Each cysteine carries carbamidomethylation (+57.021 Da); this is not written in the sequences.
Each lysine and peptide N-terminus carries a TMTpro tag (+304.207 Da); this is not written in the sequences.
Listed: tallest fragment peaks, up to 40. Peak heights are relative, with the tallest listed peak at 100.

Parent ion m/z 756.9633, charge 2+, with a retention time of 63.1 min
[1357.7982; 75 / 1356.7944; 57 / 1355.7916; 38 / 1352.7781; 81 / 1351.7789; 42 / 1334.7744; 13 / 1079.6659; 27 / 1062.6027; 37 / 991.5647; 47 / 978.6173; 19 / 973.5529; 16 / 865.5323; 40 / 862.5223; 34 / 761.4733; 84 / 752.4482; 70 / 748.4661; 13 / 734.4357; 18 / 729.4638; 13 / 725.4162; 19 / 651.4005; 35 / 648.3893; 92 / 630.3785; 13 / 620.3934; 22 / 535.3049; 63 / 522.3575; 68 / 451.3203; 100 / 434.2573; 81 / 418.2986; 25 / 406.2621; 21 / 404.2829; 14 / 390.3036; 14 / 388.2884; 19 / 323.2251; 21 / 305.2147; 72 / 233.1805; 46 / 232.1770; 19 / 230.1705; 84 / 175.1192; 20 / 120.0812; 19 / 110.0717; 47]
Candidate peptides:
1. ETLLTEAK (0.99)
Error: +4.3 ppm | Share of listed intensity explained: 59% | Cleavages seen: 7 of 7 | Taxon: Homo sapiens | Precursor neutral mass: 1511.912 Da
Explained peaks:
* 451.3203 = y(1)
* 522.3575 = y(2)
* 651.4005 = y(3)
* 752.4482 = y(4)
* 865.5323 = y(5)
* 978.6173 = y(6)
* 1079.6659 = y(7)
* 434.2573 = b(1)
* 535.3049 = b(2)
* 648.3893 = b(3)
* 761.4733 = b(4)
* 862.5223 = b(5)
* 991.5647 = b(6)
* 1062.6027 = b(7)
* 734.4357 = y(4)-H2O
* 630.3785 = b(3)-H2O
* 973.5529 = b(6)-H2O
* 406.2621 = a(1)
* 620.3934 = a(3)
* 305.2147 = tag ion

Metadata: Digestion protease: trypsin. Fragmentation type: HCD.